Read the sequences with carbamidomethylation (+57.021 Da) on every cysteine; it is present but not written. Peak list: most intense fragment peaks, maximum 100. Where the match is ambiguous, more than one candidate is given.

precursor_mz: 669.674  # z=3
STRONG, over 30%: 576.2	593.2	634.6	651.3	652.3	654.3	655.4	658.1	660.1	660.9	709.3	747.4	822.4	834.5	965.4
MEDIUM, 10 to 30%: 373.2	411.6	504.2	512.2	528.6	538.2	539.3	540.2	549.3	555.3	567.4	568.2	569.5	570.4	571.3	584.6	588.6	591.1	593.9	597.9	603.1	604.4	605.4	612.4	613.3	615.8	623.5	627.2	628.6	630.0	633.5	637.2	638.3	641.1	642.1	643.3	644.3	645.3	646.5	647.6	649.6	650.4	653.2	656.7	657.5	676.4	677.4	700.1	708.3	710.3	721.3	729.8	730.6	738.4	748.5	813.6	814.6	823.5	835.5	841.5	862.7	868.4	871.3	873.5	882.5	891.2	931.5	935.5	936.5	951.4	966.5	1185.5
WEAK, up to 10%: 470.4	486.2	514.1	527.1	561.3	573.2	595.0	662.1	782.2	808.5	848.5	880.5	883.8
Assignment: LLGDTSINNQEICSTITK
Assignment confidence: good
Modified residues: only the fixed ones; Intensity explained: 16%; Precursor neutral mass: 2006.000 Da; Residues the ladder does not order: D4-I7, S14-I16, T17-K18
Assignments: 593.2 (b_11 2+) | 822.4 (y_7) | 709.3 (y_6) | 654.3 (y_11 2+) | 823.5 (y_7 isotope) | 891.2 (y_16 2+) | 951.4 (y_8) | 549.3 (y_5) | 729.8 (b_13 2+) | 540.2 (y_9 2+) | 862.7 (y_15 2+) | 1185.5 (b_11) | 710.3 (y_6 isotope) | 880.5 (b_16 2+)

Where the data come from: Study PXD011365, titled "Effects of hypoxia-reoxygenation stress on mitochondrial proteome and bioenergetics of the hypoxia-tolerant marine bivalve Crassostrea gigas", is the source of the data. Biological source: Magallana gigas. The sample: material: gill mitochondria; extract: phosphoprotein-enriched mitochondrial proteins. Enzyme used for proteolysis: trypsin. Fragment tolerance: 0.5 m/z.